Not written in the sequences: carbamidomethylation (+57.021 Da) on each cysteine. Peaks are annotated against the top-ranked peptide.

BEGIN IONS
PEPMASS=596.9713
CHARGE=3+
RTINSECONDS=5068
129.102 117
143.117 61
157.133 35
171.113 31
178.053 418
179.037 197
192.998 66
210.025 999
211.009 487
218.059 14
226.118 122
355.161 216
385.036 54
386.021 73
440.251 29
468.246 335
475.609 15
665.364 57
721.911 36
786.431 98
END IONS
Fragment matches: y1-H2O 129.102, b2 218.059, y11(2+) 665.364, y12(2+) 721.911, y13(2+) 786.431
Sequence: GCELNVRDQIEATRK (60%)

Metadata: Species sampled: Pseudomonas putida KT2440. Recorded for this sample: strain: PaW85 (KT2440 isogenic); material: whole cells; genotype: truA deletion; medium: M9 glucose + casamino acids; time: mid-log phase. The digestion used trypsin. Instrument = LTQ Orbitrap XL.